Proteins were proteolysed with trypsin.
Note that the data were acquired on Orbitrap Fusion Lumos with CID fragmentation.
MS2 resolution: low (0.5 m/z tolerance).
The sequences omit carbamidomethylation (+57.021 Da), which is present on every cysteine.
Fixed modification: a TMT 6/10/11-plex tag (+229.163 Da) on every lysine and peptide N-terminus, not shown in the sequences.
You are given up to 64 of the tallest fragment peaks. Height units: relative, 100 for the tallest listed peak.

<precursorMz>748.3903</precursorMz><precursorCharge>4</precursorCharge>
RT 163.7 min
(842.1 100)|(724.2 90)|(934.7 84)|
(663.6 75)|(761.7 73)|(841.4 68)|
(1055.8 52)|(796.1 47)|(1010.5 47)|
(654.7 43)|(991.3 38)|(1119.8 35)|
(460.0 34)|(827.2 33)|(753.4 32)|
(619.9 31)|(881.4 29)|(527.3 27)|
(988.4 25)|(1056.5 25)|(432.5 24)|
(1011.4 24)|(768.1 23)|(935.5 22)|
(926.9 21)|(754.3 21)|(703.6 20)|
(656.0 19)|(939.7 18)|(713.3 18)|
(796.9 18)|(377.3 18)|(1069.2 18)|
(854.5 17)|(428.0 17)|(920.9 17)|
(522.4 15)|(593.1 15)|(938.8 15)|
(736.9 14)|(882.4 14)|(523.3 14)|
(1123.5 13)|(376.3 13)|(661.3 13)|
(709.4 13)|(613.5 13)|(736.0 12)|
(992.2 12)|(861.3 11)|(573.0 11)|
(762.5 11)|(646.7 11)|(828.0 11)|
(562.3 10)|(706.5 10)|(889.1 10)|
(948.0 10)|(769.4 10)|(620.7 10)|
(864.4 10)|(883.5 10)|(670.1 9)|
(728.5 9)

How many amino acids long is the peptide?
Peptide length = 23 residues.

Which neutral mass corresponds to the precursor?
Using (m/z − 1.00728) × 4, the mass is 2989.532 Da.

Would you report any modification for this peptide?
Negative.

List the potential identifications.
RLELLPSAESPVCWLEQPESHQR
Estimated confidence: 0.99

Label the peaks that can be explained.
y6 2+: 377.3
b5 2+: 428.0
y4: 527.3
b9 2+: 619.9
b10 2+: 663.6
y6: 753.4
b12 2+: 761.7
b13 2+: 841.4
b5: 854.5
y7-NH3: 864.4
y7: 881.4
y7 isotope: 882.4
b14 2+: 934.7
b15 2+: 991.3
y8: 1010.5
y8 isotope: 1011.4
b16 2+: 1055.8
y18 2+: 1069.2
b17 2+: 1119.8
y9: 1123.5

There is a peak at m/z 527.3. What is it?
The signal at m/z 527.3 corresponds to y4, namely the last 4 residues (SHQR), charge 1+.

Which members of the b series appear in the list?
b5, b9, b10, b12, b13, b14, b15, b16 and b17.

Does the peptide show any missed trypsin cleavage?
n = 1; after R1.